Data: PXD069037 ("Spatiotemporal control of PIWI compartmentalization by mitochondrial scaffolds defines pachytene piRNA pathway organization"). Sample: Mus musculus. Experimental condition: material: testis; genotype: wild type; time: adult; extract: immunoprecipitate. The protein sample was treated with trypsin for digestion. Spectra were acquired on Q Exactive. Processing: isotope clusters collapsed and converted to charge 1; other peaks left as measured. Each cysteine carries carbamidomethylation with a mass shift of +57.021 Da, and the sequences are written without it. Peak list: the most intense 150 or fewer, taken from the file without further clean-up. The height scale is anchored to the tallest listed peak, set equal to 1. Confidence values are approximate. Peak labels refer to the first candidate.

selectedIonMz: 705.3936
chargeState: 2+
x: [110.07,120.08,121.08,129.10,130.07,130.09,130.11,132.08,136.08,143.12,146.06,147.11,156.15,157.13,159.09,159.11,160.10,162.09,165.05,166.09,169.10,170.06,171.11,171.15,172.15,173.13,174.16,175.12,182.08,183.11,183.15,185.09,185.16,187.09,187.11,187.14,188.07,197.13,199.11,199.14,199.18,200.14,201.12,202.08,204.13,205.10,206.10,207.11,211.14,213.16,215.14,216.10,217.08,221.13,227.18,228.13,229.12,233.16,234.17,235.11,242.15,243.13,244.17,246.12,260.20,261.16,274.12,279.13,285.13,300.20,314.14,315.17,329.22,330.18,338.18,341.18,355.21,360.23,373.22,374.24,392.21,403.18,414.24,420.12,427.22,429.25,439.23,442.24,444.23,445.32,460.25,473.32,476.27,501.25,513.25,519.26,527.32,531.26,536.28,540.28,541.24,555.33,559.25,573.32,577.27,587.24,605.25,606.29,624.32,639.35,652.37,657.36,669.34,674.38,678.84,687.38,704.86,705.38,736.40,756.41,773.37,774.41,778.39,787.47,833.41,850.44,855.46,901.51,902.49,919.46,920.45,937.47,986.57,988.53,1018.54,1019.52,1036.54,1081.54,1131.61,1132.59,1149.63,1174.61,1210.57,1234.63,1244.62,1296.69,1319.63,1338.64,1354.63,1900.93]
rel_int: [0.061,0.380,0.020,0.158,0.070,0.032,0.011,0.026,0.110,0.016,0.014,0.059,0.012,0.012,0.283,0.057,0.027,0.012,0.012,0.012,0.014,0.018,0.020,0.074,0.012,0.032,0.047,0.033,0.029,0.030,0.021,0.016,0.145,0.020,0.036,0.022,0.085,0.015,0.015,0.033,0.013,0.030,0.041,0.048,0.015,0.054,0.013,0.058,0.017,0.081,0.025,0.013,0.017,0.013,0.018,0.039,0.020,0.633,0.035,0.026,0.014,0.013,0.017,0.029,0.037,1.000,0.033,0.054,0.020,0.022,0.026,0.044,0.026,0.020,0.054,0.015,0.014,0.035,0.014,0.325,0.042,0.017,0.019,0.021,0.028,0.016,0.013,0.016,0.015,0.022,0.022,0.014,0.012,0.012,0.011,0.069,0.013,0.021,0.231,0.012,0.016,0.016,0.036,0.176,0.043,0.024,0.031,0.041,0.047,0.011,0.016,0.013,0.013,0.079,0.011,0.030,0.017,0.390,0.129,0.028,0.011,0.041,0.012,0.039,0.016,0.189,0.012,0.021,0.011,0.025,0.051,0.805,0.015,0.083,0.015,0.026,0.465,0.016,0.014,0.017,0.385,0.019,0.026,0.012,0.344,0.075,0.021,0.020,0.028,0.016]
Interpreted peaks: y1 182.08, y2 338.18, y3 439.23, y4 536.28, y6 736.40, y7 850.44, y8 937.47, y9 1036.54, y10 1149.63, y11 1296.69, b2 261.16, b3 374.24, b4 473.32, b7 787.47, y4-NH3 519.26, y5-NH3 606.29, y7-NH3 833.41, y8-H2O 919.46, y8-NH3 920.45, y9-H2O 1018.54, y9-NH3 1019.52, y10-H2O 1131.61, b6-NH3 657.36, a2 233.16, a4 445.32, VS-CO internal 159.11, VS-H2O internal 169.10, PT-CO internal 171.11, LS-CO internal 173.13, LS-H2O internal 183.11, SP internal 185.09, LV-CO internal 185.16, VS internal 187.11, PT internal 199.11, NL-CO internal 200.14, LS internal 201.12, SN internal 202.08, LV internal 213.16, NL internal 228.13, SNL internal 315.17, PTR internal 355.21, FLV internal 360.23, LVSN internal 414.24, SPTR internal 442.24, immonium F 120.08, immonium Y 136.08, immonium F isotope 121.08, a2 isotope 234.17
ID: IFLVSNLSPTRY
Conf.: 0.99
PTMs: none
Theoretical neutral mass: 1408.7715 Da
Mass error: +0.8 ppm
Matched intensity: 61%
Cleavages seen: 11 of 11
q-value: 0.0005
Stretches of unproven order: none